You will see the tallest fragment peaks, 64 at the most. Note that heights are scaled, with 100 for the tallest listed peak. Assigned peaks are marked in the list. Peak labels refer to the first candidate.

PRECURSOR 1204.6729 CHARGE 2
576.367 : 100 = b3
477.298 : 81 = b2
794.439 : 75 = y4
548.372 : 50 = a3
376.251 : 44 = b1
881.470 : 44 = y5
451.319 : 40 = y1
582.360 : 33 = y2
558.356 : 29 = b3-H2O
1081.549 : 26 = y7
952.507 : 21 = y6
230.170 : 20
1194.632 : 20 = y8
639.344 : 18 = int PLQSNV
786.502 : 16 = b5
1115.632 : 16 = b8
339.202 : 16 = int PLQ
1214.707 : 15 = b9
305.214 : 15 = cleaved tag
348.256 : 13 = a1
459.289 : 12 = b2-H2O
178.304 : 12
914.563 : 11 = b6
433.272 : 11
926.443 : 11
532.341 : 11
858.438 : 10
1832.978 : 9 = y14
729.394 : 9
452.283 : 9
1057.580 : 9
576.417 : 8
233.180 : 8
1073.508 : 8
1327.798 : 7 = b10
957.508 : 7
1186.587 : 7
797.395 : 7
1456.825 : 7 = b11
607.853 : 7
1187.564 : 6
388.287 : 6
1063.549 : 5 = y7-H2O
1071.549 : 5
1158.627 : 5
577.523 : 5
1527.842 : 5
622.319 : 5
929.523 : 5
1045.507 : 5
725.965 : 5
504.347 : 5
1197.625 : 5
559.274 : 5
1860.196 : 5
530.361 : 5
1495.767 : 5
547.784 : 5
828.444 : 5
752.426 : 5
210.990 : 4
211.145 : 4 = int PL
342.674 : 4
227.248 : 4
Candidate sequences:
1) [+304.2071]-ATVPLQSNVIEASPDMK[+304.2071] 99%
Theoretical neutral mass: 2407.3278 Da; Precursor mass error: +1.4 ppm; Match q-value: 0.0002; Taxon: Mus musculus; Order not shown by the fragments: P4-L5, S7-N8, P14-D15

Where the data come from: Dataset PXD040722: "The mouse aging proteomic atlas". The specimen is from Mus musculus. Recorded for this sample: strain: C57BL/6J; genotype: wild type; mixed in run: ages 6, 15, 24 and 30 months. Peptides were produced with trypsin as the protease. Measurements were performed with Orbitrap Fusion Lumos as the instrument.